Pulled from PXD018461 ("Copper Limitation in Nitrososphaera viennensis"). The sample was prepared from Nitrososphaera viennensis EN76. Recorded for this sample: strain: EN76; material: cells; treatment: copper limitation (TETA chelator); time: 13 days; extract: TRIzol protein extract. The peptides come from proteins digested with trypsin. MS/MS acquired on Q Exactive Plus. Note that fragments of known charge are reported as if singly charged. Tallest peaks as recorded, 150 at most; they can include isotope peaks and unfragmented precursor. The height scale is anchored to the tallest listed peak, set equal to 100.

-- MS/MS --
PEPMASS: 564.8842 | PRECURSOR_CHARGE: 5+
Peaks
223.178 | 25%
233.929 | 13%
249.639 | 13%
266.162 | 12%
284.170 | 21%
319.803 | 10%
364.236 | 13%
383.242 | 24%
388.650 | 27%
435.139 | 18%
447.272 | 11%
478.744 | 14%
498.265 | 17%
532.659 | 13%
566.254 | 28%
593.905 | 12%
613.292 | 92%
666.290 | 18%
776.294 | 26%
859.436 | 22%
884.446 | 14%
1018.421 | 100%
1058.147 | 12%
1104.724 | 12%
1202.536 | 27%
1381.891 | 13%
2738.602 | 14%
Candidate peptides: {"C(pyrocam)PGHFGHIELAEPVLHIAFVDDVHK": 0.35, "anything else": 0.65}
Measured neutral mass: 2819.385 Da
Assigned peaks:
* 249.64 = y4^2
* 266.16 = y2-18
* 284.17 = y2
* 364.24 = int. LHI
* 383.24 = y3
* 388.65 = b7^2
* 435.14 = b4
* 447.27 = int. PVLH
* 498.27 = y4
* 613.29 = y5
* 666.29 = b12^2
* 776.29 = b7
* 859.44 = y7
* 1018.42 = b9
* 1202.54 = b11